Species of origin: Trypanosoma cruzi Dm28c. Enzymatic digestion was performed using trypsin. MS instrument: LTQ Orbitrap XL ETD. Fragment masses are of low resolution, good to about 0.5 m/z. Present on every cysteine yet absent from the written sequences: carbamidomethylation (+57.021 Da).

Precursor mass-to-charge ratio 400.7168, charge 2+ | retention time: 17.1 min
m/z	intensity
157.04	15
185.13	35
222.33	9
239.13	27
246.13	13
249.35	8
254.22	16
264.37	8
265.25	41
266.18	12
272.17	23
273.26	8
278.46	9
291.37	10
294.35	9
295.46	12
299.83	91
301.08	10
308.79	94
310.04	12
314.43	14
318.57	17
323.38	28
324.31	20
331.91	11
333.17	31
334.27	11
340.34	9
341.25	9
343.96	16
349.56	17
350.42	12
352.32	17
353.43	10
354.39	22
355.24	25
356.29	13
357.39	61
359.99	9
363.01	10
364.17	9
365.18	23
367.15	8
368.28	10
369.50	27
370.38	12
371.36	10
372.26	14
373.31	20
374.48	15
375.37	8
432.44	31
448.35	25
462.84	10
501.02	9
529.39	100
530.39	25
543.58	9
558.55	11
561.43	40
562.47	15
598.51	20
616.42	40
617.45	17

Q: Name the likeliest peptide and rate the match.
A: SPSPVSAR, confident, 99%

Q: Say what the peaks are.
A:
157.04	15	unassigned
185.13	35	b2
222.33	9	unassigned
239.13	27	unassigned
246.13	13	y2
249.35	8	unassigned
254.22	16	b3-H2O
264.37	8	unassigned
265.25	41	y5++
266.18	12	unassigned
272.17	23	b3
273.26	8	unassigned
278.46	9	unassigned
291.37	10	unassigned
294.35	9	unassigned
295.46	12	unassigned
299.83	91	unassigned
301.08	10	unassigned
308.79	94	y6++
310.04	12	unassigned
314.43	14	unassigned
318.57	17	unassigned
323.38	28	unassigned
324.31	20	unassigned
331.91	11	unassigned
333.17	31	y3
334.27	11	unassigned
340.34	9	unassigned
341.25	9	unassigned
343.96	16	unassigned
349.56	17	unassigned
350.42	12	unassigned
352.32	17	unassigned
353.43	10	unassigned
354.39	22	unassigned
355.24	25	unassigned
356.29	13	unassigned
357.39	61	y7++
359.99	9	unassigned
363.01	10	unassigned
364.17	9	unassigned
365.18	23	unassigned
367.15	8	unassigned
368.28	10	unassigned
369.50	27	unassigned
370.38	12	unassigned
371.36	10	unassigned
372.26	14	unassigned
373.31	20	unassigned
374.48	15	unassigned
375.37	8	unassigned
432.44	31	y4
448.35	25	unassigned
462.84	10	unassigned
501.02	9	unassigned
529.39	100	y5
530.39	25	y5 iso1
543.58	9	unassigned
558.55	11	unassigned
561.43	40	unassigned
562.47	15	unassigned
598.51	20	unassigned
616.42	40	y6
617.45	17	y6 iso1

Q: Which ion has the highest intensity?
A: Ion y5 is the peak at m/z 529.39: the last 5 residues (PVSAR), charge 1+.

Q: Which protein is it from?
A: Uncharacterized protein (TCDM_01030, V5DS51), residues 48 to 55.

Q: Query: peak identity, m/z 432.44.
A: m/z 432.44 is due to y4, that is, the last 4 residues (VSAR), charge 1+.